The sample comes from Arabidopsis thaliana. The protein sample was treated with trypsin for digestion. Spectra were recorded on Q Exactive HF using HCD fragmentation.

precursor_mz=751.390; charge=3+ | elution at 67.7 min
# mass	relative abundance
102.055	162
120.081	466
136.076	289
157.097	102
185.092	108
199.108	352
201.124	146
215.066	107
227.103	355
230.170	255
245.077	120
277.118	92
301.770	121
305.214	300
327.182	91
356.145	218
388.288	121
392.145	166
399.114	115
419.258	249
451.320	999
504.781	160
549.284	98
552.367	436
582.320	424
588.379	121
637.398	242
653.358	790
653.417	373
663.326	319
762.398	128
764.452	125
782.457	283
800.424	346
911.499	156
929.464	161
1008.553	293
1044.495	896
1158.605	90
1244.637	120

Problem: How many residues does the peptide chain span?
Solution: 14 residues long.

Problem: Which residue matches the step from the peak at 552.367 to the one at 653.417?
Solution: With a residue mass of 101.048, threonine (T) matches the gap of 101.050.

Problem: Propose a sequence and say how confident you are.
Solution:
- (tmtpro)-NYAFEDISPEETTK(tmtpro) 99%

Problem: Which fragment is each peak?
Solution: 451.320 y1, 1044.495 b6, 653.358 b3, 120.081 immonium F, 552.367 y2, 582.320 b2, 653.417 y3, 227.103 PE internal, 199.108 PE-CO internal, 800.424 b4, 305.214 whole tag, 1008.553 y6, 136.076 immonium Y, 782.457 y4, 419.258 b1, 356.145 PEE internal, 392.145 FED internal, 102.055 immonium E, 929.464 b5, 504.781 y6^2, 911.499 y5, 201.124 IS internal, 764.452 y4-H2O, 245.077 ED internal, 185.092 SP internal, 157.097 SP-CO internal, 277.118 FE internal

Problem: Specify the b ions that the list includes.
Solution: b1, b2, b3, b4, b5 and b6.

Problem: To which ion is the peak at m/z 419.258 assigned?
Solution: m/z 419.258 is identified as b1, representing the first residue (N), charge 1+.